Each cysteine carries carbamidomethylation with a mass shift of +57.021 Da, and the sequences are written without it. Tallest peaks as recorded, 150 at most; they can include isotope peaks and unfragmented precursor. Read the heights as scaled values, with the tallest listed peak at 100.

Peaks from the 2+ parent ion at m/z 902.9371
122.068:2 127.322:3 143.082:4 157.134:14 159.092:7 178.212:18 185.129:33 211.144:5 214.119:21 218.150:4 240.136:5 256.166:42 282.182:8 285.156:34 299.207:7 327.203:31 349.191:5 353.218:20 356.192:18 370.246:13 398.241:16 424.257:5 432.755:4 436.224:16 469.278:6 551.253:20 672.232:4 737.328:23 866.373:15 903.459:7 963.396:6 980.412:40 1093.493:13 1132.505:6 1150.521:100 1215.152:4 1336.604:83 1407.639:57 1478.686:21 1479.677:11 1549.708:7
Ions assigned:
m/z 218.150: y2 +AK
m/z 349.191: y3 +M
m/z 436.224: y4 +S
m/z 551.253: y5 +D
m/z 737.328: y6 +W
m/z 866.373: y7 +E
m/z 980.412: y8 +N
m/z 1093.493: y9 +L
m/z 1150.521: y10 +G
m/z 1336.604: y11 +W
m/z 1407.639: y12 +A
m/z 1478.686: y13 +A
m/z 1549.708: y14 +A
m/z 185.129: b2 +LA
m/z 256.166: b3 +A
m/z 327.203: b4 +A
m/z 398.241: b5 +A
m/z 469.278: b6 +A
m/z 963.396: y8-NH3
m/z 1132.505: y10-H2O
m/z 157.134: a2
m/z 299.207: a4
m/z 370.246: a5
m/z 143.082: internal AA
m/z 214.119: internal AAA
m/z 285.156: internal GLN
m/z 159.092: imm W
Match: LAAAAAWGLNEWDSMAK
Confidence: very strong
Mods: none
Chemical formula: C81H121N21O24S
Theoretical neutral mass: 1803.8614 Da
Bonds covered: 14 of 16
From protein: Serine/threonine-protein kinase TOR (LOC113507625, A0A7E5X1F0)
Location: 1473-1489
Order taken from the database: L1-A2, A16-K17

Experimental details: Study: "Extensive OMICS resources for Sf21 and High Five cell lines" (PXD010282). Species in the dataset: Spodoptera frugiperda and Trichoplusia ni. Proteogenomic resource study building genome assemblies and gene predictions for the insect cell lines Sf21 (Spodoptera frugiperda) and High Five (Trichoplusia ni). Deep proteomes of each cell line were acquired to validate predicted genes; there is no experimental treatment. Experimental condition: strain: High Five; material: cells; extract: tryptic peptides, high pH reversed-phase prefractionated; method: MaxQuant Andromeda peak list, HCD FTMS. Cleavage enzyme: trypsin. Fragment m/z values are singly charged equivalents where a charge could be assigned, and as recorded otherwise.